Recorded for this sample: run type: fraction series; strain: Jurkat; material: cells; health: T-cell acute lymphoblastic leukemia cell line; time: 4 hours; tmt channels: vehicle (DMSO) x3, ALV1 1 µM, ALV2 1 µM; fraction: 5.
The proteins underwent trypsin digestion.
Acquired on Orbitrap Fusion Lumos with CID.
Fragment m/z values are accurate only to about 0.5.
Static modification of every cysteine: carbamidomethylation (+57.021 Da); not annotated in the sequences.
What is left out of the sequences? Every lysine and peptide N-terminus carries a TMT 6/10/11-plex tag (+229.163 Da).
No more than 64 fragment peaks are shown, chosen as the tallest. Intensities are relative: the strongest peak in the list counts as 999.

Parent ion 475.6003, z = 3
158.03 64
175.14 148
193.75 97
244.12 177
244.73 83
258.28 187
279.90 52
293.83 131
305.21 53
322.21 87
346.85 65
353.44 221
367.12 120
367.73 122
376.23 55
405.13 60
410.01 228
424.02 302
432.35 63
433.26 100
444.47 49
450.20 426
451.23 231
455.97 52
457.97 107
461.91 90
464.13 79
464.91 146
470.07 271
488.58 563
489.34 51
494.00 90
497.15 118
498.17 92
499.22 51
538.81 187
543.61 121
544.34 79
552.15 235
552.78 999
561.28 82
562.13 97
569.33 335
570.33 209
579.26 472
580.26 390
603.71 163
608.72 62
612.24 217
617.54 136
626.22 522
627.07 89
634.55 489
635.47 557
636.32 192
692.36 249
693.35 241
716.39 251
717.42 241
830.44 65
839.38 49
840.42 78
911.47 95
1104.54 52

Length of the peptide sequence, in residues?
Residue count: 9.

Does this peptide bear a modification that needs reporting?
No.

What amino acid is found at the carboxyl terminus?
Arginine, symbol R.

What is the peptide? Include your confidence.
REAFLEQFR, probability 99%

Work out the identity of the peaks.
{"552.78": "b(7)(2+)", "488.58": "b(6)(2+)", "626.22": "b(8)(2+)", "579.26": "y(4)", "450.20": "y(3)", "569.33": "b(3)-17", "424.02": "b(5)(2+)", "692.36": "y(5)", "258.28": "b(2)(2+)", "175.14": "y(1)", "293.83": "b(3)(2+)", "367.12": "b(4)(2+)", "433.26": "y(3)-17", "193.75": "b(1)(2+)", "322.21": "y(2)", "346.85": "y(5)(2+)", "158.03": "y(1)-17", "432.35": "y(3)-18", "305.21": "y(2)-17", "455.97": "y(7)(2+)", "839.38": "y(6)"}

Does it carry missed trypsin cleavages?
Yes, 1: after R1.

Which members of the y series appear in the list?
y1, y2, y3, y4, y5, y6 and y7.